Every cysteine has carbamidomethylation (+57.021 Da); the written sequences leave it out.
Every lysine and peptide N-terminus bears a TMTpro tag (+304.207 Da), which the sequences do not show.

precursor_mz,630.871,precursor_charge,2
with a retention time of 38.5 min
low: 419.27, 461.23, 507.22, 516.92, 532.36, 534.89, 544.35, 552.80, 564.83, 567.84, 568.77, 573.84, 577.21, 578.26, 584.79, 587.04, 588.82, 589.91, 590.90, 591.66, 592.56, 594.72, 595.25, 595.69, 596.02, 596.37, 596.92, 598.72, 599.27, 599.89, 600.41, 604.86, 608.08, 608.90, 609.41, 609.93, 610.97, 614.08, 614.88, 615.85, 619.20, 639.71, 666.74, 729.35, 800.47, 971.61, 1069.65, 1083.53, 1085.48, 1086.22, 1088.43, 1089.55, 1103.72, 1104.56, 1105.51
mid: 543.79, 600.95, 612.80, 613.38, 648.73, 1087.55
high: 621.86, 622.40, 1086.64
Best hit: RAPLSAADR
Confidence in the match: moderate
Close rivals: none
Peak identities:
b1 461.23
b2 532.36
b8(2+) 543.79
parent-H2O(2+) 621.86
y7 729.35
y8 800.47
b8-NH3 1069.65
b8 1086.64
b8 13C 1087.55

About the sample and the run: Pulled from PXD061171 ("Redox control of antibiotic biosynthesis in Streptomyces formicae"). Sample species: Streptomyces formicae. Sample conditions: material: whole-cell biomass; medium: SFM agar; time: 5 days growth. Digestion was done with trypsin. The instrument in this experiment was Orbitrap Eclipse; ions were fragmented by CID. Fragment masses are of low resolution, good to about 0.5 m/z.